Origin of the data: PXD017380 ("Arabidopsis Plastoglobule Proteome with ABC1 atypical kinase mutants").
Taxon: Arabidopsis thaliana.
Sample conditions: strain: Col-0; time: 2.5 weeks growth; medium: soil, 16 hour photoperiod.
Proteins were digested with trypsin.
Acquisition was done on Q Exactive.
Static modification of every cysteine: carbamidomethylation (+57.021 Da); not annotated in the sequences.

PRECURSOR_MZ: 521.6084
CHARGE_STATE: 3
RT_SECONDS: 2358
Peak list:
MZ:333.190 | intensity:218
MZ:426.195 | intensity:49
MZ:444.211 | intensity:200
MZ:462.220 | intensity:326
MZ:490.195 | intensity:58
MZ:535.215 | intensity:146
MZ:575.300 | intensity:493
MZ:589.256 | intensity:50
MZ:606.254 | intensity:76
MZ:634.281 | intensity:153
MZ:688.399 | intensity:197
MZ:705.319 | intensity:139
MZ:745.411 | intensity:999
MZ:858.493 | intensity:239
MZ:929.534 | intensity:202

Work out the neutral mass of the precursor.
The expression (m/z − 1.00728) × 3 evaluates to 1561.803 Da.

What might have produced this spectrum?
GDQYAVALGLLEEGK
Probability: 99%

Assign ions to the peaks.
[(444.211, "y4-H2O"), (462.220, "y4"), (535.215, "b5"), (575.300, "y5"), (634.281, "b6"), (705.319, "b7"), (745.411, "y7"), (858.493, "y8"), (929.534, "y9")]